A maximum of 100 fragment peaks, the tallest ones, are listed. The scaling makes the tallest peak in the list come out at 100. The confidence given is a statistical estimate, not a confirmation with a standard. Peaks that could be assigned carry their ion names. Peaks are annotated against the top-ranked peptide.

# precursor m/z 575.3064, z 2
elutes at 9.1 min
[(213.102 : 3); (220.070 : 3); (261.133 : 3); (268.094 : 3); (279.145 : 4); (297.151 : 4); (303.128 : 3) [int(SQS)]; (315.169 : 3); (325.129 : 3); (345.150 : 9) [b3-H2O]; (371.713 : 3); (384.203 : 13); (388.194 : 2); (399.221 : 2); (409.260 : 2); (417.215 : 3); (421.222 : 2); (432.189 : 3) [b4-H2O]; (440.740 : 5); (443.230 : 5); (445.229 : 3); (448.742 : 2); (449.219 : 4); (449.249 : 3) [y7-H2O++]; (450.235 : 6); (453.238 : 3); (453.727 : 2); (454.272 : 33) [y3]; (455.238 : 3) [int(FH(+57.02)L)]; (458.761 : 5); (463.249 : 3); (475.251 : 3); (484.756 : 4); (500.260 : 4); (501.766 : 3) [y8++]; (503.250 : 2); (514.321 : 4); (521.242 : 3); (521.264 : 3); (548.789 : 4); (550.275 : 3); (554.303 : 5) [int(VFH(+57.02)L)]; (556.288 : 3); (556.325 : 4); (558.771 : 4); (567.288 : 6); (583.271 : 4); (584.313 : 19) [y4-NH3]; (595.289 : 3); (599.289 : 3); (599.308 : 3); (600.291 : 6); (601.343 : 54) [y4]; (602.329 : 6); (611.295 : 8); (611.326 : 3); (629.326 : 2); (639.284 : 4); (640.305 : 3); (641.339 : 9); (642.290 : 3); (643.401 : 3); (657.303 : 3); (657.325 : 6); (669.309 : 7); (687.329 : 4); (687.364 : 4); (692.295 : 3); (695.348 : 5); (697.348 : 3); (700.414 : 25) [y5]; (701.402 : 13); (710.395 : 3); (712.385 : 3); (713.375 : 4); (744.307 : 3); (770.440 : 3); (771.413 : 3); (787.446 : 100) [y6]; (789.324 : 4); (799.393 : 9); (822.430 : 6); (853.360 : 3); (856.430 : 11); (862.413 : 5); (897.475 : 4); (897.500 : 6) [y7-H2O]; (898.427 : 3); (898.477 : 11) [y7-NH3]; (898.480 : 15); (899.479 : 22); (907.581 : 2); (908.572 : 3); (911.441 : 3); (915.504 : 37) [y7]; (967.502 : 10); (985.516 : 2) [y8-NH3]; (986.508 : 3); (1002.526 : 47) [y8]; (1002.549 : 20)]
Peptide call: FSQSVFH(+57.02)LK
Probability correct: 70%
Close rivals: something else [30%]

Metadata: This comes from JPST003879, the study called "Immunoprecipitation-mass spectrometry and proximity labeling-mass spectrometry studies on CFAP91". The sample under study is from Mus musculus. Sample conditions: method: nanoLC-MS/MS, timsTOF Pro. The proteins were cleaved with trypsin.